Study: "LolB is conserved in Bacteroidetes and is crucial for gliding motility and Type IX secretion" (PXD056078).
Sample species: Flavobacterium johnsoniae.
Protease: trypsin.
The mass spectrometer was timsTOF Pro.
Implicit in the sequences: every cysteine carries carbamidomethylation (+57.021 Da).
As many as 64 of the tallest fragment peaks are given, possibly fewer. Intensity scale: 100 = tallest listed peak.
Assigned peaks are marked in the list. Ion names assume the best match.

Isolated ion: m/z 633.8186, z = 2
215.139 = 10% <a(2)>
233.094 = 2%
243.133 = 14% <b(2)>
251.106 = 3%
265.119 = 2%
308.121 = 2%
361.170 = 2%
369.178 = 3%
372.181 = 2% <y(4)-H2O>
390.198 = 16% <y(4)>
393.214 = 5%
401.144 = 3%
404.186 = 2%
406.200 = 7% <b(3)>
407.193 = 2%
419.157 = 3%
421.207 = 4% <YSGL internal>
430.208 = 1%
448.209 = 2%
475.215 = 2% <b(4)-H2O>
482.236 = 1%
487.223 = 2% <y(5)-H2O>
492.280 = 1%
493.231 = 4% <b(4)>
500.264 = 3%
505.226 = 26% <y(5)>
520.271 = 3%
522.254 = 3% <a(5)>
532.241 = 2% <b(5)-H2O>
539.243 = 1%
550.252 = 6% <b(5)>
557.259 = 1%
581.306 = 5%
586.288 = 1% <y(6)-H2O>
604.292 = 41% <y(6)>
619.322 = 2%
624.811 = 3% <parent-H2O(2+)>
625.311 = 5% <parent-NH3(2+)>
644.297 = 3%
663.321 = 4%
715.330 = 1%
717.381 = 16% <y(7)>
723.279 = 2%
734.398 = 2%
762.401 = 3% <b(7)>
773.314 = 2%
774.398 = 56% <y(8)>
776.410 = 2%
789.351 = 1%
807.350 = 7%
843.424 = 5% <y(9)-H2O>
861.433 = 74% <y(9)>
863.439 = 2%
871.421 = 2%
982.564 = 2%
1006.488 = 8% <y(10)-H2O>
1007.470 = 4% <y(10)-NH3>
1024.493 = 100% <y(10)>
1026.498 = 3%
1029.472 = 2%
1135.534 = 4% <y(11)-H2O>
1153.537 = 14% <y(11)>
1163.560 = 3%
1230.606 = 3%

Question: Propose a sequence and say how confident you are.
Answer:
- LEYSGLVDGDAK (99%)

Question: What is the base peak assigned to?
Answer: Ion: y(10). m/z: 1024.493. Corresponds to the last 10 residues (YSGLVDGDAK), charge 1+.